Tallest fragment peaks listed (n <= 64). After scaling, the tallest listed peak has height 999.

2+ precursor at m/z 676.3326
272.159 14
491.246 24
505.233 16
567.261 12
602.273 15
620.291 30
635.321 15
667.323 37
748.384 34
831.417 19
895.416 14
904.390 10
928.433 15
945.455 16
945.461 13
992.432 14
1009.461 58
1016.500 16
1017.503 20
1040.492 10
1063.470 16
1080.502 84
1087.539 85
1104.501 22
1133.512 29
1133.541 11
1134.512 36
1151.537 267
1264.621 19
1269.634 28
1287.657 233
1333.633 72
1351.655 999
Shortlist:
1) SIAANM[Oxidation]KENETK: secure, 99%
Theoretical neutral mass: 1350.6449 Da
Precursor mass error: +4.2 ppm
Explained intensity: 82%
Cleavages seen: 9 of 11
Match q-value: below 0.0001
Protein: Isocitrate dehydrogenase [NADP] (D1632_09180, A0A3M7LB53)
Position in protein: 685-696
Neutral mass: 1350.651 Da
Matched peaks: [(272.159, "b3"), (491.246, "y4"), (505.233, "y8^2"), (567.261, "y10-H2O^2"), (602.273, "y5-H2O"), (620.291, "y5"), (667.323, "parent-H2O^2"), (748.384, "y6"), (831.417, "y7-CH4SO"), (895.416, "y7"), (945.461, "y8-CH4SO"), (992.432, "y8-NH3"), (1009.461, "y8"), (1016.500, "y9-CH4SO"), (1017.503, "y9-CH4SO+i"), (1063.470, "y9-NH3"), (1080.502, "y9"), (1087.539, "y10-CH4SO"), (1104.501, "b10"), (1133.512, "y10-H2O"), (1134.512, "y10-NH3"), (1151.537, "y10"), (1264.621, "y11"), (1351.655, "parent")]

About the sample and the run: In terms of species, the sample is from Chryseobacterium nematophagum. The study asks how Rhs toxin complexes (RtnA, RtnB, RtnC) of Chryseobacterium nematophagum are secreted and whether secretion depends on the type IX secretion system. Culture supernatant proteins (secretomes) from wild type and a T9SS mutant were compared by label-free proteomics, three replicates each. Recorded for this sample: material: culture supernatant (secreted proteins); time: overnight culture; extract: TCA precipitation. Digestion: trypsin. Measurements were performed with timsTOF HT as the instrument.